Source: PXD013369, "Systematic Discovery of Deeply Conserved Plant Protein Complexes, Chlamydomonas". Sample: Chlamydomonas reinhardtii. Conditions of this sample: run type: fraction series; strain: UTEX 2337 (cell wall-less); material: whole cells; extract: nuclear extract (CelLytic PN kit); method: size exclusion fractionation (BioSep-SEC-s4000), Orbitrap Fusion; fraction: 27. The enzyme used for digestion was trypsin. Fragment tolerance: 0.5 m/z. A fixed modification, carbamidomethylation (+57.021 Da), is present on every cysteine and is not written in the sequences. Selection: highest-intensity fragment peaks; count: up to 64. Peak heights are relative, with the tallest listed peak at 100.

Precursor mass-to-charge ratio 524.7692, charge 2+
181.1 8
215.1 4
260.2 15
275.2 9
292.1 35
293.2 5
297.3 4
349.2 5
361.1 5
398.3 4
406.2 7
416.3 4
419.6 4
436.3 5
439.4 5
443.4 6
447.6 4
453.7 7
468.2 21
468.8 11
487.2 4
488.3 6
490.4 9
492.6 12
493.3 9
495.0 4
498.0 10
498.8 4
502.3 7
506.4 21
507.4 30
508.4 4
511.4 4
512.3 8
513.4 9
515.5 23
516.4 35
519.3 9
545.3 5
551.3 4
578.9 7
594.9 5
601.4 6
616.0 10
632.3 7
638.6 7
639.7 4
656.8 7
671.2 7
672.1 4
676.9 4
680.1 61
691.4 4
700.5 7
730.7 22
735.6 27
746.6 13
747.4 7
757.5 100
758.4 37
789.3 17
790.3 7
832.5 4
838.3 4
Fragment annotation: 260.2 is y(2) +IK, 488.3 is y(4) +ID, 700.5 is y(6) +PD, 757.5 is y(7) +G, 292.1 is b(2) +YQ, 349.2 is b(3) +G, 789.3 is b(7), 275.2 is b(2)-NH3, 515.5 is precursor-H2O^2, 758.4 is y(7) isotope, 790.3 is b(7) isotope
Peptide matches:
* YQGPDIDIK, probability 98%
Formula: C47H73N11O16
Calculated monoisotopic mass: 1047.5237 Da
Error: +0.2 ppm
Cleavages seen: 4 of 8
Source protein: Uncharacterized protein (CHLRE_10g458950v5, A0A2K3DBQ9)
Protein positions: 757-765
Protein's organism: Chlamydomonas reinhardtii
Precursor neutral mass: 1047.524 Da